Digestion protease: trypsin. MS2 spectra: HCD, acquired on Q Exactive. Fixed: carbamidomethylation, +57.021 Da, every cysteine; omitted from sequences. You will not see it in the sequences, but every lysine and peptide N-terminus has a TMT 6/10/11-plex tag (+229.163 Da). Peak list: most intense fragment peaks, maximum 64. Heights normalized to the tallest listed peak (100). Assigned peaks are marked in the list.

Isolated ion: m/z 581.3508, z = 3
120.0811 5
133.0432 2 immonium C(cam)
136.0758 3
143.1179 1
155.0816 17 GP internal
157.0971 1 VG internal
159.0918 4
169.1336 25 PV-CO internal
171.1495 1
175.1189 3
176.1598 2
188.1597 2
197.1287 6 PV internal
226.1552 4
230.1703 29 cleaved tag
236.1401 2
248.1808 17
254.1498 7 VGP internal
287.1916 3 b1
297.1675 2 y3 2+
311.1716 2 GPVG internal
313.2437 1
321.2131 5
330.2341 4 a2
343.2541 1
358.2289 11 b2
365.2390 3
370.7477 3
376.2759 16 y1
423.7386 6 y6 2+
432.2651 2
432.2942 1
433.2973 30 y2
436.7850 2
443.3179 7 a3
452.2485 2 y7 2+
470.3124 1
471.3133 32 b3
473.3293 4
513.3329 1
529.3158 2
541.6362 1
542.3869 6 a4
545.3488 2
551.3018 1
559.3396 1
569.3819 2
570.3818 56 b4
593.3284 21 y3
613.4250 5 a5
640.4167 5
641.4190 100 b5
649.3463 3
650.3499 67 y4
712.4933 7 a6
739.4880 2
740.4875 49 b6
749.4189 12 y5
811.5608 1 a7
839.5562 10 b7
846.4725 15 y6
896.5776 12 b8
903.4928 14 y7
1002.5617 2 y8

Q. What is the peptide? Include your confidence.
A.
* GALVAVVGPVGCGK, probability 0.99

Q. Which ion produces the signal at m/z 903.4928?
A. The peak at m/z 903.4928 is y7: the last 7 residues (GPVGCGK), charge 1+.

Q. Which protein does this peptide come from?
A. ATP-binding cassette sub-family C member 3 (ABCC3, O15438), residues 654 to 667.